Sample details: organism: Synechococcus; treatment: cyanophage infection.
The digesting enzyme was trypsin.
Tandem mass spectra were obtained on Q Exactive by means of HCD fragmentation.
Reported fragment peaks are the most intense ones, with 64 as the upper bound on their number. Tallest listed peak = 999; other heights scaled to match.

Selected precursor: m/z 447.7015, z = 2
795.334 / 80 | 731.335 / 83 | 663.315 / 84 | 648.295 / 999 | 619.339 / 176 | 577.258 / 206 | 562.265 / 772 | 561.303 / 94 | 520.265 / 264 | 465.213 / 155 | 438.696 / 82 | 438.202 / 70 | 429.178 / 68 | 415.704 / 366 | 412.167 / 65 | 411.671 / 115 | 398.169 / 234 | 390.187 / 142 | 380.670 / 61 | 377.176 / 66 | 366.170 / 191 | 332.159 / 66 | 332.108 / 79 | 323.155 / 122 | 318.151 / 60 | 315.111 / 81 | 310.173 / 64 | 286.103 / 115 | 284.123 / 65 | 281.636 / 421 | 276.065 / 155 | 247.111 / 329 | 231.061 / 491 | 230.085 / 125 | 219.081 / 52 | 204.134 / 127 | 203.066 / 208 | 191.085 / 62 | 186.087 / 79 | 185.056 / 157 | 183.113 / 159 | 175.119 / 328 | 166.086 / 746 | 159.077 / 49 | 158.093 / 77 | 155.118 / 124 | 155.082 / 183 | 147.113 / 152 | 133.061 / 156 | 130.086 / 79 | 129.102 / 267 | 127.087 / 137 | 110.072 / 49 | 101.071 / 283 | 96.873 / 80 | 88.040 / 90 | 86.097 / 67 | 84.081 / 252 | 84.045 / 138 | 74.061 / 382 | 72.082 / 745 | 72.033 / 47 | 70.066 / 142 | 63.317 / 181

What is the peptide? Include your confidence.
VM(ox)AEASDR
Match probability: 0.98
Other contenders: none close

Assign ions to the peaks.
72.082 = imm(V), 84.045 = imm(E-H2O), 88.040 = imm(D), 158.093 = y1-NH3, 175.119 = y1, 183.113 = b2-CH4SO, 247.111 = b2, 318.151 = b3, 366.170 = y7-CH4SO++, 377.176 = y3, 398.169 = y7++, 415.704 = parent-CH4SO++, 429.178 = b4-H2O, 438.696 = parent-H2O++, 577.258 = y5, 648.295 = y6, 731.335 = y7-CH4SO, 795.334 = y7

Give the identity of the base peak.
m/z 648.295 = y6; the last 6 residues (AEASDR), charge 1+.